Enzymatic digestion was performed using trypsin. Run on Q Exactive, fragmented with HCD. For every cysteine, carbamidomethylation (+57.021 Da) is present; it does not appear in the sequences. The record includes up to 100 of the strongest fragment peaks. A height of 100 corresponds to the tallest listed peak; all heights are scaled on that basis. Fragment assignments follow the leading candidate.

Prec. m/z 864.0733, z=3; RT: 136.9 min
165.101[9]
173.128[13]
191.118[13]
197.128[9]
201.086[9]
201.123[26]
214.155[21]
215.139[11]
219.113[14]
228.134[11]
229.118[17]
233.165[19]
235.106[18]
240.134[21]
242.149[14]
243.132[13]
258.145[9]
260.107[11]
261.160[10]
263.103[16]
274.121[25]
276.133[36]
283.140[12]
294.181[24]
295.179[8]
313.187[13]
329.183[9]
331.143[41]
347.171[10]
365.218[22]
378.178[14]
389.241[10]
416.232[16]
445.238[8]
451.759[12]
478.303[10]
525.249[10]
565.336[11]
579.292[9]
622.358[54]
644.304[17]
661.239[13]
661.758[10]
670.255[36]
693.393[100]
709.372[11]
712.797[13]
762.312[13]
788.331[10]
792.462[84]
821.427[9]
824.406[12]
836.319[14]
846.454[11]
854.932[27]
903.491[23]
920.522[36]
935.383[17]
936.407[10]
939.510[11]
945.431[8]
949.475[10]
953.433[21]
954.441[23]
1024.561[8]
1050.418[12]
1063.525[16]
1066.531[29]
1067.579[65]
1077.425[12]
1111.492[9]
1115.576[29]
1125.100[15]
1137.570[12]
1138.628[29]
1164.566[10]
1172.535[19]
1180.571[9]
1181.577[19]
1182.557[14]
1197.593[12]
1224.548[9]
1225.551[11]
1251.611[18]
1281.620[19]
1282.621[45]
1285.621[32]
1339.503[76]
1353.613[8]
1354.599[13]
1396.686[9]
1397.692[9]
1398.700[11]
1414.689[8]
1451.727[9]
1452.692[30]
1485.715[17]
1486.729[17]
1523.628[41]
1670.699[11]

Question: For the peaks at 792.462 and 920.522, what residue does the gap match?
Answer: Spacing 128.060 -> glutamine (Q), residue mass 128.059.

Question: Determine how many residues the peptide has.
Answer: A total of 24 residues.

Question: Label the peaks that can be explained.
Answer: y2 +FK 294.181; y3 +A 365.218; y4 +L 478.303; y5 +S 565.336; y6 +G 622.358; y7 +A 693.393; y8 +V 792.462; y9 +Q 920.522; y10 +F 1067.579; y11 +A 1138.628; y22^2 1164.566; b2 +FD 263.103; b7 836.319; b8 +V 935.383; b9 +D 1050.418; b12 +SSD 1339.503; b12^2 670.255; b14 +IA 1523.628; b14^2 762.312; b15 +F 1670.699; y9-NH3 903.491; y9-H2O^2 451.759; a2 235.106; internal VAG 228.134; internal GSL-H2O 240.134; internal GSL 258.145; internal AGSL 329.183; internal AFQ 347.171

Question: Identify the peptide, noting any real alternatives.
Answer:
1. FDGSYHEVDSSDIAFQVAGSLAFK | near certain

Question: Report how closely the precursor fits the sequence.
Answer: The m/z calculates to 864.0747, so the error is -1.6 ppm.